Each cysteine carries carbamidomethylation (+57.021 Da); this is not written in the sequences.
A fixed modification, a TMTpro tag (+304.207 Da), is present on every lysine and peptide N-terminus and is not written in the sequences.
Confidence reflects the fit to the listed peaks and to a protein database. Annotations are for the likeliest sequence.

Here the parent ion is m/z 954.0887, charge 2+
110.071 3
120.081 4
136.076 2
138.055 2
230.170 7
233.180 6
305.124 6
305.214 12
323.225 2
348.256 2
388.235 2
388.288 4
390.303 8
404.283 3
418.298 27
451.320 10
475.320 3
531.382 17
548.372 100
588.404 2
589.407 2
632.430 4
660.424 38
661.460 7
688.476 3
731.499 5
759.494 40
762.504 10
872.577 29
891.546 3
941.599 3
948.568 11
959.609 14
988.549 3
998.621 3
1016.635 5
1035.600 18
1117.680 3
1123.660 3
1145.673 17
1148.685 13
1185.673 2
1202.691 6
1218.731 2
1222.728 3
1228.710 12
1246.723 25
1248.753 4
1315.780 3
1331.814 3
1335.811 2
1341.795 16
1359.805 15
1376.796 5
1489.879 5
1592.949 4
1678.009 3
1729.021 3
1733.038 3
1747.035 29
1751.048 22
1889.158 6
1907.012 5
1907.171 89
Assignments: intact tag at 305.21, a(1)+ at 390.30, b(1)+ at 418.30, y(1)+ at 451.32, b(2)+ at 531.38, y(2)+ at 548.37, a(3)+ at 632.43, b(3)+ at 660.42, y(3)+ at 661.46, a(4)+ at 731.50, b(4)+ at 759.49, y(4)+ at 762.50, b(5)+ at 872.58, y(5)+ at 891.55, b(6)-H2O+ at 941.60, y(6)+ at 948.57, b(6)+ at 959.61, b(7)-H2O+ at 998.62, b(7)+ at 1016.64, y(7)+ at 1035.60, a(8)+ at 1117.68, b(8)+ at 1145.67, y(8)+ at 1148.69, a(9)+ at 1218.73, b(9)-H2O+ at 1228.71, b(9)+ at 1246.72, a(10)+ at 1331.81, b(10)-H2O+ at 1341.80, b(10)+ at 1359.81, y(10)+ at 1376.80, y(11)+ at 1489.88, prec+ at 1907.17
Best candidate: LLEVLSGETLPK
Confidence: 99%
Modified residues: only the fixed ones | Elemental formula: C75[13C]14H153N15[15N]4O25 | Theoretical neutral mass: 1906.1636 Da | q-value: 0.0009 | Protein: Spectrin beta chain, non-erythrocytic 2 (Sptbn2, Q9QWN8) | Residues: 94-105

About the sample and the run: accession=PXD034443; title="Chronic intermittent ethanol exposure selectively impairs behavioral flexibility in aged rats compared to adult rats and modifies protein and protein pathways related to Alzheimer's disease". Species: Rattus norvegicus. Sample conditions: material: hippocampus; time: aged (70 weeks old at start); tmt mix: ethanol gavage and water gavage rats; fraction: 14. Cleaved with trypsin. Measured on Q Exactive HF.